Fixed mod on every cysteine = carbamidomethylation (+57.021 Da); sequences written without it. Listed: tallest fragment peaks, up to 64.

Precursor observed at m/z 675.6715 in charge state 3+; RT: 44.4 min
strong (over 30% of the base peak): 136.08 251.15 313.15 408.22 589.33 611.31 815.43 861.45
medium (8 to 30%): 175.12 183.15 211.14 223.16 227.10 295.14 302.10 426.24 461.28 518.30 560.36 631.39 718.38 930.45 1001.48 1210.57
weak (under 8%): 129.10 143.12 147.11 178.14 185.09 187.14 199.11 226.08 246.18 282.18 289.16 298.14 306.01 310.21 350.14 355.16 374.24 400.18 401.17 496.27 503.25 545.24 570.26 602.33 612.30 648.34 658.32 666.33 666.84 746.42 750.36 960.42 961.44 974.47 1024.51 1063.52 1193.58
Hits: {"HIPIVADDYADPEAGSGAVK": "high, 99%"}
Theoretical neutral mass: 2023.9851 Da | Mass error: +3.7 ppm | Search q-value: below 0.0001
Annotation:
| m/z | ion |
|---|---|
| 147.11 | y1+ |
| 246.18 | y2+ |
| 374.24 | y4+ |
| 518.30 | y6+ |
| 589.33 | y7+ |
| 718.38 | y8+ |
| 815.43 | y9+ |
| 408.22 | y9++ |
| 930.45 | y10+ |
| 1001.48 | y11+ |
| 251.15 | b2+ |
| 461.28 | b4+ |
| 560.36 | b5+ |
| 631.39 | b6+ |
| 746.42 | b7+ |
| 861.45 | b8+ |
| 1024.51 | b9+ |
| 1210.57 | b11+ |
| 129.10 | y1-H2O+ |
| 223.16 | a2+ |
| 183.15 | internal IP-CO |
| 199.11 | internal PE-CO |
| 211.14 | internal IP |
| 227.10 | internal PE |
| 298.14 | internal PEA |
| 302.10 | internal ADD |
| 310.21 | internal PIV |
| 350.14 | internal DYA |
| 355.16 | internal PEAG |
| 401.17 | internal VADD |
| 496.27 | internal PIVAD |
| 611.31 | internal PIVADD |
| 136.08 | Imm-Y |

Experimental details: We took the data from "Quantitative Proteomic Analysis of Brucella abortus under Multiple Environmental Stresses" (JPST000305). Source species: Brucella abortus. Conditions of this sample: strain: 104-M; material: cells. Peptides were produced with trypsin as the protease. Instrument = Q Exactive.